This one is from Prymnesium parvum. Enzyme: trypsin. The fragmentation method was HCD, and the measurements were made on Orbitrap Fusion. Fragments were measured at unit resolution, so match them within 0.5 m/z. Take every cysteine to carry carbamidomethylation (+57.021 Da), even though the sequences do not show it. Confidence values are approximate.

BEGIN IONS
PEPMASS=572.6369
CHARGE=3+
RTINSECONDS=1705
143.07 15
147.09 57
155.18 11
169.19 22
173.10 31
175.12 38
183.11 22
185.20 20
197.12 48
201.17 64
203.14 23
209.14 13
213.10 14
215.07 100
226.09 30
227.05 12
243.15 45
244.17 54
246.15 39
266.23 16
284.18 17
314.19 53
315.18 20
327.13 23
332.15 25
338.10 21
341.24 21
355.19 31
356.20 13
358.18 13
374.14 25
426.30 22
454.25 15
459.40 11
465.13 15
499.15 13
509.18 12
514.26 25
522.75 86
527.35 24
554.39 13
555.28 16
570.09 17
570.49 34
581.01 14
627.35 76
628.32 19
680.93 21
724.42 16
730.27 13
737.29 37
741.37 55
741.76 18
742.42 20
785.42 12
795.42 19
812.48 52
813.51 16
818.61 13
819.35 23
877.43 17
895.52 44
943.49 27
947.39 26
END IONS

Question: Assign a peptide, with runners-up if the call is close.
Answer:
* EILEAHKGPLTGEGHK (prob. 0.99)

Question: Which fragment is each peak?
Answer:
147.09 → y1
284.18 → y2
341.24 → y3
527.35 → y5
628.32 → y6
741.37 → y7
895.52 → y9
581.01 → y11^2+
680.93 → y13^2+
737.29 → y14^2+
243.15 → b2
724.42 → y7-NH3
215.07 → a2

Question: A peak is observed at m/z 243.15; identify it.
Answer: The signal at m/z 243.15 is annotated b2: the first 2 residues (EI), charge 1+.

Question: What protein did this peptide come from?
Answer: Photosystem I P700 chlorophyll A apoprotein A1 (psaA, Q8MAF8), residues 260 to 275.

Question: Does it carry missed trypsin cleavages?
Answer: 1 found, after K7.

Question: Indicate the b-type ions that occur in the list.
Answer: b2.